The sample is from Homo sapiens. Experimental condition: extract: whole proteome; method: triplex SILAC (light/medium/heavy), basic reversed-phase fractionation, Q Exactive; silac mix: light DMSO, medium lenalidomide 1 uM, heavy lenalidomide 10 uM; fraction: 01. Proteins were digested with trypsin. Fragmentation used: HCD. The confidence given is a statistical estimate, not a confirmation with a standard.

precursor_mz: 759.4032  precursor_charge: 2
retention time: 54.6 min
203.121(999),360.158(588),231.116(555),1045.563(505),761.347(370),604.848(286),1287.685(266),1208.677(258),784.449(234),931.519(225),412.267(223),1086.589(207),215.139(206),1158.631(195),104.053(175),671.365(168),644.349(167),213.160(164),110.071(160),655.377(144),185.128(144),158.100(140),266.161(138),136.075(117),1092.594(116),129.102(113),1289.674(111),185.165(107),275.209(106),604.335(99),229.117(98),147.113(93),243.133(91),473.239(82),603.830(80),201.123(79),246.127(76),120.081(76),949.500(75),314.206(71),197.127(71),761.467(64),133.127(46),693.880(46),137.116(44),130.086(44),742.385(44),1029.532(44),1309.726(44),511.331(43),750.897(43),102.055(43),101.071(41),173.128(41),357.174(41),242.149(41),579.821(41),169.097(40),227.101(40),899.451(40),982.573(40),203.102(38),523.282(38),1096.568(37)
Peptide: MVEINFLC(cam)VHKK
Estimated probability: 0.99
Modified residues: carbamidomethylation on C8; Theoretical neutral mass: 1516.7894 Da; Precursor error: +1.6 ppm; Matched intensity: 64%; Residues the ladder does not order: none
Ions assigned:
a_2 203.12
b_3 360.16
b_2 231.12
y_8 1045.56
y_10 1287.69
y_6 784.45
y_7 931.52
y_3 412.27
int. EI-CO 215.14
y_9 1158.63
immonium M 104.05
y_5 671.37
y_10²⁺ 644.35
immonium H 110.07
int. HK 266.16
y_1-H2O 129.10
y_2 275.21
int. VE 229.12
y_1 147.11
int. EI 243.13
b_4 473.24
int. VE-CO 201.12
immonium F 120.08
y_11²⁺ 693.88
y_1-NH3 130.09
y_4 511.33
precursor-NH3²⁺ 750.90
immonium E 102.06
int. EIN 357.17
y_9²⁺ 579.82
y_8²⁺ 523.28